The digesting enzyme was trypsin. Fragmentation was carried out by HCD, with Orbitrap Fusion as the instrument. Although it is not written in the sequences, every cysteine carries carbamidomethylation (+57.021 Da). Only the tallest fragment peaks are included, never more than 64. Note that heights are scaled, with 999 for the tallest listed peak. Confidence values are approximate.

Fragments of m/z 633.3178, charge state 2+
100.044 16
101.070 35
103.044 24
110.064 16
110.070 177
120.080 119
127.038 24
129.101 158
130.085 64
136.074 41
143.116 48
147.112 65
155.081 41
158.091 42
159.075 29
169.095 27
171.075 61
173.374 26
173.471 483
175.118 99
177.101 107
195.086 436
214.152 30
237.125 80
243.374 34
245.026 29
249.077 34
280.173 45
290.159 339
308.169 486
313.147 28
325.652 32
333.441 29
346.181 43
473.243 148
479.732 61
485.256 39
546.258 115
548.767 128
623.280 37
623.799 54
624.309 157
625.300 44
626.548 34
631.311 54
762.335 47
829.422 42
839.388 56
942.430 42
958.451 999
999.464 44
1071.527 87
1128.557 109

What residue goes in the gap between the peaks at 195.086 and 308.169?
Gap 113.083: leucine or isoleucine (L/I), residue mass 113.084.

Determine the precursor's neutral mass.
1264.621 Da [(m/z − 1.00728) × 2].

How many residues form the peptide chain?
The peptide is 12 residues long.

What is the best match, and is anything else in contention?
HGIPVTDAEGNR
Probability correct: 0.99

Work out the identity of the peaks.
110.070 [H immonium], 158.091 [y1-NH3], 175.118 [y1], 195.086 [b2], 280.173 [a3], 290.159 [b3-H2O], 308.169 [b3], 346.181 [y3], 479.732 [y9++], 546.258 [y5], 624.309 [prec-H2O++], 762.335 [y7], 958.451 [y9], 1071.527 [y10], 1128.557 [y11]

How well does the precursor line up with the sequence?
The deviation from the calculated m/z of 633.3153 is +4.0 ppm.

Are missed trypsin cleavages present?
No site was missed.